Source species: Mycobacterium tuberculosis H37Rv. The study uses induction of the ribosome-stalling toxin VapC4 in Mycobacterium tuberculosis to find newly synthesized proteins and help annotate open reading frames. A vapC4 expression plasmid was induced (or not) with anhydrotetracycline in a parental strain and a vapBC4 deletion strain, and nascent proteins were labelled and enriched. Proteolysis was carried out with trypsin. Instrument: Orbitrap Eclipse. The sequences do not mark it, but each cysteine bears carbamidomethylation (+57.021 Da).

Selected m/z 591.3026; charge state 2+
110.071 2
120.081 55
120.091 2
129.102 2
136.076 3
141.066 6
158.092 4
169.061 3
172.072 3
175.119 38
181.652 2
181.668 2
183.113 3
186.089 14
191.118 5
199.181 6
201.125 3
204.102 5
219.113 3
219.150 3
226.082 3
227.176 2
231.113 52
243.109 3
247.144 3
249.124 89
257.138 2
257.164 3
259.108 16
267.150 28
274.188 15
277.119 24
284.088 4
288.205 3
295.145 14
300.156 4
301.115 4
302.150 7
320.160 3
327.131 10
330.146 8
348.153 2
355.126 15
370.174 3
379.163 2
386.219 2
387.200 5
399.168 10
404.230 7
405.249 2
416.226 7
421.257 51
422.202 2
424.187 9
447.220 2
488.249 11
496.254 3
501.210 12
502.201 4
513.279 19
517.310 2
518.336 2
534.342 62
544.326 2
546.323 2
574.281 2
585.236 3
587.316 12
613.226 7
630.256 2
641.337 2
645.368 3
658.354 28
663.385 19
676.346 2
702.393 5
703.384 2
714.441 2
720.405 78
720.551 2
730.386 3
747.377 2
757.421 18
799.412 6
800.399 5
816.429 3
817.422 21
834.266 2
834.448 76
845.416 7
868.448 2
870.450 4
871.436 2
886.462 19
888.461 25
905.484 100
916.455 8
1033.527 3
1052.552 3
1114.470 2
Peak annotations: imm(F) (120.081); y1-NH3+ (158.092); internal-NG (172.072); y1+ (175.119); internal-AN (186.089); internal-FA-CO (191.118); internal-FA (219.113); internal-FV-CO (219.150); internal-ANG (243.109); internal-FV (247.144); a2+ (249.124); y2-NH3+ (257.164); b2-H2O+ (259.108); y2+ (274.188); b2+ (277.119); internal-GEI (300.156); internal-NGE (301.115); a3+ (320.160); b3-H2O+ (330.146); b3+ (348.153); y3-NH3+ (404.230); y3+ (421.257); b5-H2O+ (501.210); y4-NH3+ (517.310); y4+ (534.342); b6-H2O+ (630.256); y5-H2O+ (645.368); y5+ (663.385); y6-H2O+ (702.393); y6-NH3+ (703.384); y6+ (720.405); y7-NH3+ (817.422); y7+ (834.448); y8-NH3+ (888.461); y8+ (905.484); y9+ (1052.552)
Sequences that fit:
1) EFANGEIFVR, probability 0.99
Mods: none
Bond coverage: 9 of 9
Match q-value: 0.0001
From protein: Ribose-phosphate pyrophosphokinase (prs, P9WKE3)
Protein positions: 42-51
Species: Mycobacterium tuberculosis
Precursor neutral mass: 1180.591 Da
Residues the ladder does not order: none
Probably mixed in: FFEVAVTPDR, charge 2, m/z 590.80; its peaks: b2+ (295.145); y3+ (387.200); b3+ (424.187); y4+ (488.249); y5+ (587.316); y6+ (658.354); y7+ (757.421); y8+ (886.462); y9+ (1033.527)